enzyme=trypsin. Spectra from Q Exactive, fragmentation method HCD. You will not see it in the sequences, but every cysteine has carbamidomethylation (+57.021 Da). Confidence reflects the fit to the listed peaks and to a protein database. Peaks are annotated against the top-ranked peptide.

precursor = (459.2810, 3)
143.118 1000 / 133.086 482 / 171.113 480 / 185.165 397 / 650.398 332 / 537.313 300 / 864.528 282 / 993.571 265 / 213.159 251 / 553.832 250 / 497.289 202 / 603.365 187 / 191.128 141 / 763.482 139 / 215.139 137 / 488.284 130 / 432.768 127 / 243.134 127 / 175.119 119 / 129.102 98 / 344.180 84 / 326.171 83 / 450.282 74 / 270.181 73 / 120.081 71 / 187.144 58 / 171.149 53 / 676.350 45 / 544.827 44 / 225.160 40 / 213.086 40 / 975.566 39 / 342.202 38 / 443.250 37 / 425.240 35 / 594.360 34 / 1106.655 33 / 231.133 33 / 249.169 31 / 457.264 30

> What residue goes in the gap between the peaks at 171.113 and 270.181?
The distance between the peaks is 99.068, which fits the residue mass of valine (V), 99.068.

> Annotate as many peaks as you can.
a2 143.118
b2 171.113
internal-VL-CO 185.165
y5 650.398
y4 537.313
y7 864.528
y8 993.571
internal-VL 213.159
y9++ 553.832
y8++ 497.289
y10++ 603.365
y6 763.482
internal-TL 215.139
y8-H2O++ 488.284
y7++ 432.768
internal-LE 243.134
y1 175.119
internal-LET 344.180
internal-LET-H2O 326.171
y3 450.282
b3 270.181
Imm-F 120.081
internal-TL-CO 187.144
y9-H2O++ 544.827
y8-H2O 975.566
internal-VLE 342.202
internal-VLET 443.250
y10-H2O++ 594.360
y9 1106.655
internal-LETL 457.264

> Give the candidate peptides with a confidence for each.
AVVLETLLSFKR
Match confidence: secure

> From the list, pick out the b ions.
b2 and b3.

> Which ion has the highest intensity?
Assignment for m/z 143.118: a2, i.e. the first 2 residues (AV), charge 1+, minus CO.

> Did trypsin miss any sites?
The chain stayed uncut after K11, which makes 1.